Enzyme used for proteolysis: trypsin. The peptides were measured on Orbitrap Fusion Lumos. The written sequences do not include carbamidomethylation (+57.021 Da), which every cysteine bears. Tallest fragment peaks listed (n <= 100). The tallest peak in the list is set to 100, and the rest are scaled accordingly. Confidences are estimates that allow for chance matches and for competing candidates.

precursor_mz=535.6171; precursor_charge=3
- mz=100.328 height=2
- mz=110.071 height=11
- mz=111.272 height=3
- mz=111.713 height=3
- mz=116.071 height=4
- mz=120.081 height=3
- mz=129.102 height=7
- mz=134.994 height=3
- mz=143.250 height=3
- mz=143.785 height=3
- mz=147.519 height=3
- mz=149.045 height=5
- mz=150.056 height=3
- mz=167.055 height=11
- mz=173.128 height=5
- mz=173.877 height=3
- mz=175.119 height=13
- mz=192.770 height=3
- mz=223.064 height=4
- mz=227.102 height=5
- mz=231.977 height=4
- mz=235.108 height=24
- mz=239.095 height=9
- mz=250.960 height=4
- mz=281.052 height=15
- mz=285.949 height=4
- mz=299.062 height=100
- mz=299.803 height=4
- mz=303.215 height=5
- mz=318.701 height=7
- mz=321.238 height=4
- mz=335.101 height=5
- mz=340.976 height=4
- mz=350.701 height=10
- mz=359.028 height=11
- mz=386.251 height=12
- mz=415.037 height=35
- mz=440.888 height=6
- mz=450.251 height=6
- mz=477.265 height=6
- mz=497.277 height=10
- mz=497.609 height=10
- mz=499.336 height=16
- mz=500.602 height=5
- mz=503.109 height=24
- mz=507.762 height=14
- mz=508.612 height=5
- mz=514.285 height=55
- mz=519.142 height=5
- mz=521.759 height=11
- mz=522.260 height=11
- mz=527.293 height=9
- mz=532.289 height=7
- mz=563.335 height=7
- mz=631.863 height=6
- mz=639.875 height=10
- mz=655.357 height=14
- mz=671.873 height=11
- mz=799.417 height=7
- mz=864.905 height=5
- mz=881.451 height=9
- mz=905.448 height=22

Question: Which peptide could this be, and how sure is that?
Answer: DFLRPFEHIM[+15.9949]KR
Probability correct: 0.99

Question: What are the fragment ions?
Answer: immonium H = 110.07, immonium F = 120.08, y1 = 175.12, a2 = 235.11, y2 = 303.22, y5-CH4SO++ = 318.70, y5++ = 350.70, y3-CH4SO = 386.25, y3 = 450.25, y11+++ = 497.28, y11+++ isotope = 497.61, y4-CH4SO = 499.34, b4-H2O = 514.29, b8++ = 521.76, b8++ isotope = 522.26, b4 = 532.29, y4 = 563.34, y10-CH4SO++ = 639.88, y10++ = 671.87, b7 = 905.45